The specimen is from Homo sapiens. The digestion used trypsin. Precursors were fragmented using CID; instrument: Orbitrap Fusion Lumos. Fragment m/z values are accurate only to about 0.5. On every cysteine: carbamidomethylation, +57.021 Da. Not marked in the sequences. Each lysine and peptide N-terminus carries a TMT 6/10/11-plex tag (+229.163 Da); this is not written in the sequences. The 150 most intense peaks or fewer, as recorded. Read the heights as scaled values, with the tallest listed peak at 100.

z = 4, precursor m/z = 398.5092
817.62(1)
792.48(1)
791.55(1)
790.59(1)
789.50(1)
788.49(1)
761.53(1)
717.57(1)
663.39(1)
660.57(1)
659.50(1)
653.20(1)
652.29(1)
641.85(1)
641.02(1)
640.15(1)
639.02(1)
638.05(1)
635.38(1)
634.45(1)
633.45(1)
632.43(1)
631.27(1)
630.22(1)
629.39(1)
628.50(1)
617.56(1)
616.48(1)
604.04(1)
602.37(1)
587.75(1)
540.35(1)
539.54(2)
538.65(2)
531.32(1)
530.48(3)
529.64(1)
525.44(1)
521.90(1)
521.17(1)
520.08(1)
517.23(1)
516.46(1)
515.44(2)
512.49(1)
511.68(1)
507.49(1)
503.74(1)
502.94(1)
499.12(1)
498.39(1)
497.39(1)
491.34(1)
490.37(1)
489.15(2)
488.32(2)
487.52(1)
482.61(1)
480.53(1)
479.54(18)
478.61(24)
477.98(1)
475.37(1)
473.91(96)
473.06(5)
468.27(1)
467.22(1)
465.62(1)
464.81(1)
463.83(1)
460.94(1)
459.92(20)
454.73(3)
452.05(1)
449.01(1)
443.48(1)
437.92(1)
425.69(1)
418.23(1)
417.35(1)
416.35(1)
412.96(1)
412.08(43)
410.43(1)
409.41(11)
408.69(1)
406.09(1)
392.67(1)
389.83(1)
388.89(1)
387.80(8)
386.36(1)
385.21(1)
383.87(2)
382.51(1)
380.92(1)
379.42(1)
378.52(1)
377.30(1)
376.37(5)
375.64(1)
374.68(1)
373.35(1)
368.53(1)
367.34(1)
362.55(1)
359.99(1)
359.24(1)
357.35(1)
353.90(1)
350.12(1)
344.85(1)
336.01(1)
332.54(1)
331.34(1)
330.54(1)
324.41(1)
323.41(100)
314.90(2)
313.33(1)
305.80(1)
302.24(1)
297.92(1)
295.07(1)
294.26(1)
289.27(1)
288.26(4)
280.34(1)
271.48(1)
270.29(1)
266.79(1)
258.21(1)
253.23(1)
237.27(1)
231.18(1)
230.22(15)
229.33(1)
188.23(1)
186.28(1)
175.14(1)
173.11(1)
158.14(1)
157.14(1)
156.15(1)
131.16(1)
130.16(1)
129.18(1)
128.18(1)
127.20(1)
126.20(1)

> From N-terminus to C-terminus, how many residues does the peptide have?
Residue count: 7.

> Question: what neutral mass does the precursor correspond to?
From (m/z − 1.00728) × 4 we get 1590.008 Da.

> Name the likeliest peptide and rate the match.
KTEELRK, probability 99%

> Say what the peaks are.
y1 = 376.37, y3²⁺ = 323.41, y4²⁺ = 387.80, b3²⁺ = 409.41, b4²⁺ = 473.91, b5²⁺ = 530.48, y1 isotope = 377.30

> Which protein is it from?
A-kinase anchor protein 8-like (AKAP8L, Q9ULX6), residues 442 to 448.

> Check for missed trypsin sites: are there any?
The enzyme failed to cut after K1 and R6, giving a count of 2.

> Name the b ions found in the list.
b3, b4 and b5.

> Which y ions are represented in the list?
y1, y3 and y4.